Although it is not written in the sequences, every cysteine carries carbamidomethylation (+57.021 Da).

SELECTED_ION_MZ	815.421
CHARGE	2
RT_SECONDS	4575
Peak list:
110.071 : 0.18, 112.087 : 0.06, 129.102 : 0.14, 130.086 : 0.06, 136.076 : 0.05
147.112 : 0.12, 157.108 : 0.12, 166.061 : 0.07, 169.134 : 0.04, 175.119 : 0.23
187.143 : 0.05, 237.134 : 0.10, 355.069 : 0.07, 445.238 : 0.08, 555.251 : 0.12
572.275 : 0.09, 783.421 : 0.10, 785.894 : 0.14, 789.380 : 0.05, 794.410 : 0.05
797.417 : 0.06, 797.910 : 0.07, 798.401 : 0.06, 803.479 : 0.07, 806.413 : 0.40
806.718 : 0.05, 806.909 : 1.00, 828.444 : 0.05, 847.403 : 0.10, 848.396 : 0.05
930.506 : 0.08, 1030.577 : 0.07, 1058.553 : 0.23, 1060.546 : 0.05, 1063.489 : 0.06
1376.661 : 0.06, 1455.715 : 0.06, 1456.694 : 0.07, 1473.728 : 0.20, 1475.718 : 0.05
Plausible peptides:
1. RPSLLSEFQPGNER: firm, 99%
PTMs: none | Explained intensity: 65% | Bond coverage: 7 of 13 | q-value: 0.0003 | Residues whose order the peaks leave open: S3-L5, S6-E7, P10-E13
What each peak is: 175.119 y1 | 572.275 y5 | 847.403 y7 | 1063.489 y9 | 1376.661 y12 | 1473.728 y13 | 783.421 b7 | 930.506 b8 | 1058.553 b9 | 1455.715 b13 | 157.108 y1-H2O | 555.251 y5-NH3 | 1456.694 y13-NH3 | 237.134 b2-NH3 | 806.413 parent-H2O^2 | 806.909 parent-NH3^2 | 112.087 immonium R-NH3

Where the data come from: Digestion enzyme: trypsin. The method of fragmentation was HCD.